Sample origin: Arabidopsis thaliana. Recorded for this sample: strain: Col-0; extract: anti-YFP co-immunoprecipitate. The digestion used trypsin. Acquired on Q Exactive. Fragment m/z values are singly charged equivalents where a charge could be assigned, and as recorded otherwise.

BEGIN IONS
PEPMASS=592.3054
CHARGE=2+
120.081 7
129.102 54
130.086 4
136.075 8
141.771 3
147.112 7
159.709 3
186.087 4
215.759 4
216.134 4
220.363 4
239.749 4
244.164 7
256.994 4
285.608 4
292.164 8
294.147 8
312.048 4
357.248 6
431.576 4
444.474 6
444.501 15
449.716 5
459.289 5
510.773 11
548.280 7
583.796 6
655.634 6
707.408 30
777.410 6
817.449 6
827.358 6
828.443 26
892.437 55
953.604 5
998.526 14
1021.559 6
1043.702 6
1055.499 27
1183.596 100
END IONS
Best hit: KYDGYEAPIK
Probability: 99%
Runners-up: none found
Molecular formula: C55H82N12O17
Calculated monoisotopic mass: 1182.5921 Da
Intensity explained: 56%
Backbone bonds with an ion: 5 of 9
Order not fixed by the main ion series: G4-A7, P8-I9
Interpreted peaks: 147.112 = y1 | 357.248 = y3 | 777.410 = y7 | 892.437 = y8 | 1055.499 = y9 | 292.164 = b2 | 827.358 = b7 | 129.102 = y1-H2O | 130.086 = y1-NH3 | 1183.596 = precursor | 136.075 = imm(Y)